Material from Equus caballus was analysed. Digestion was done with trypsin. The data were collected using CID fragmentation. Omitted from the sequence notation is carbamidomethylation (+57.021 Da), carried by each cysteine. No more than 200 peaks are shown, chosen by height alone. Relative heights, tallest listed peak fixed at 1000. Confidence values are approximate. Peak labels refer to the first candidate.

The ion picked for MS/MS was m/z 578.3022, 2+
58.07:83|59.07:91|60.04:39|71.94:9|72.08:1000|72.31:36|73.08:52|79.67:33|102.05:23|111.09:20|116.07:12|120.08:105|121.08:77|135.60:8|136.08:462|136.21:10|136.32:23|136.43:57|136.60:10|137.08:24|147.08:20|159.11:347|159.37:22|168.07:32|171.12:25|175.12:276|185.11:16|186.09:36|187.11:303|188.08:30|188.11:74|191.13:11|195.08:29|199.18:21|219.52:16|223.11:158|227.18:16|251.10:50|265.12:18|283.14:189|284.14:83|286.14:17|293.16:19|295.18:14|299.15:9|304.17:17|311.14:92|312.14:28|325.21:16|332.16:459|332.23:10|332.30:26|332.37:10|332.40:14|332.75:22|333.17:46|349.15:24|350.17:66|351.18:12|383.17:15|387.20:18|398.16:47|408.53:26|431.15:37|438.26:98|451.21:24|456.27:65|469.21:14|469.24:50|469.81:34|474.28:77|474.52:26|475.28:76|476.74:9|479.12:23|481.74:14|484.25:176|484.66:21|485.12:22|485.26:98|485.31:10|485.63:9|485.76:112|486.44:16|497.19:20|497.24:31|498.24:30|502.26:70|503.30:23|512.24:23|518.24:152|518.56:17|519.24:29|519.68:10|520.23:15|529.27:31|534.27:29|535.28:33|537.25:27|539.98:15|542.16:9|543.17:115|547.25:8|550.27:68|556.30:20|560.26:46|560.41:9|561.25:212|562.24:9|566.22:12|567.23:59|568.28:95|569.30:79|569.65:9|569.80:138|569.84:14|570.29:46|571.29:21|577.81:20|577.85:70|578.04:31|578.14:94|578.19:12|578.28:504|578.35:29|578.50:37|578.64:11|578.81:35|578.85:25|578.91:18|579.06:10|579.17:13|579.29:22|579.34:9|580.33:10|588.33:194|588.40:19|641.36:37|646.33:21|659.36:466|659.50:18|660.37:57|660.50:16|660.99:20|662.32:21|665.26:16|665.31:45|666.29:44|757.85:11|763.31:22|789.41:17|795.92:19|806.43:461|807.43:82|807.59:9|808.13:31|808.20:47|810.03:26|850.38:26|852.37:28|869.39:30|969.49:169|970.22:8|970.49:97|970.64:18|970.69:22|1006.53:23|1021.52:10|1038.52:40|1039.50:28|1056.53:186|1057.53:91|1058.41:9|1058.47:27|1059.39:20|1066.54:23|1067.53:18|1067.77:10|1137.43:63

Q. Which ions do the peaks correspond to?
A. 175.12 y1 +R; 474.28 y3 +WI; 588.33 y4 +N; 659.36 y5 +A; 806.43 y6 +F; 969.49 y7 +Y; 1056.53 y8 +S; 187.11 b2 +VS; 350.17 b3 +Y; 497.24 b4 +F; 568.28 b5 +A; 789.41 y6-NH3; 476.74 y7-NH3^2+; 1038.52 y8-H2O; 1039.50 y8-NH3; 332.16 b3-H2O; 550.27 b5-H2O; 850.38 b7-H2O; 159.11 a2; 569.30 precursor-H2O^2+; 569.80 precursor-NH3^2+; 186.09 internal AN; 223.11 internal SY-CO; 251.10 internal SY; 283.14 internal YF-CO; 311.14 internal YF; 469.21 internal SYFA; 519.24 internal FANW; 60.04 imm(S); 72.08 imm(V); 120.08 imm(F); 136.08 imm(Y); 73.08 imm(V) iso1; 188.11 b2 iso1; 660.37 y5 iso1; 807.43 y6 iso1; 970.49 y7 iso1; 1057.53 y8 iso1

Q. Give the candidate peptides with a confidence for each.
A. VSYFANWIR
Confidence: very strong, 99%

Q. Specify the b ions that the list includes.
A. b2, b3, b4 and b5.

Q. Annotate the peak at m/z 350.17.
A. For m/z 350.17, the assignment is b3: the first 3 residues (VSY), charge 1+.